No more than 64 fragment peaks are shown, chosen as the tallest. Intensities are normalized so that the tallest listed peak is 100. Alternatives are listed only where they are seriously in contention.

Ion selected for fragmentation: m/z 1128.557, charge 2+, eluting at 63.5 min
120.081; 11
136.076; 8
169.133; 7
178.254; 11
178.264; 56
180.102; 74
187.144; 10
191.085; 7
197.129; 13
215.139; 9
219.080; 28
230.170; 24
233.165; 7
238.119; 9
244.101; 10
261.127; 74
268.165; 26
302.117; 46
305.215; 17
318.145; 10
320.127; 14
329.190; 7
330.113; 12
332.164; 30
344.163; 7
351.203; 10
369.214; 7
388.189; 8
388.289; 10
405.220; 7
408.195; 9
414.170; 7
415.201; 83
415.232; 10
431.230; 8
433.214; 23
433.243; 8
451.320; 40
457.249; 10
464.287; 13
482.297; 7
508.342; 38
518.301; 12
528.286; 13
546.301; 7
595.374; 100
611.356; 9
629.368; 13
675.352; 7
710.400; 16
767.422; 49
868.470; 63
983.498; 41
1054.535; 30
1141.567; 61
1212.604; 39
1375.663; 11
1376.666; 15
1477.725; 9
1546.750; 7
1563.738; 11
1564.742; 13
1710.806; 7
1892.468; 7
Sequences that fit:
1. LM[+15.9949]ATLFSTYASADTGDSGK[+304.2071] | 0.99
Mods: oxidation on M2 and a TMTpro tag on K19
Elemental formula: C91[13C]7H155N21[15N]2O35S
Calculated mass: 2255.0952 Da
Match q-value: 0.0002
Protein: Myosin-6 (Myh6, Q02566)
Protein's organism: Mus musculus
Measured neutral mass: 2255.099 Da
Interpreted peaks:
120.08  immonium F
136.08  immonium Y
187.14  internal-TL-CO
191.09  internal-M[+15.9949]A-CO
197.13  b2-CH4SO
215.14  internal-TL
219.08  internal-M[+15.9949]A
261.13  b2
268.17  b3-CH4SO
302.12  internal-M[+15.9949]AT-H2O
305.22  tag ion
320.13  internal-M[+15.9949]AT
332.16  b3
369.21  b4-CH4SO
405.22  a4
415.20  b4-H2O
433.21  b4
433.24  internal-ATLF
451.32  y1
482.30  b5-CH4SO
508.34  y2
518.30  a5
528.29  b5-H2O
546.30  b5
595.37  y3
629.37  b6-CH4SO
675.35  b6-H2O
710.40  y4
767.42  y5
868.47  y6
983.50  y7
1054.54  y8
1141.57  y9
1212.60  y10
1375.66  y11
1376.67  y11+i
1563.74  y13
1564.74  y13+i
1710.81  y14

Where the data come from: This sample is of Mus musculus origin. The study asks how mutant CHCHD10 drives metabolic rewiring and the mitochondrial integrated stress response in the heart before bioenergetic failure. Heart tissue from CHCHD10 knock-in mutant mice and wild-type controls was profiled by proteomics. The sample: material: heart. Proteins were proteolysed with trypsin. Fragment spectra were generated by HCD and measured on Orbitrap Fusion Lumos.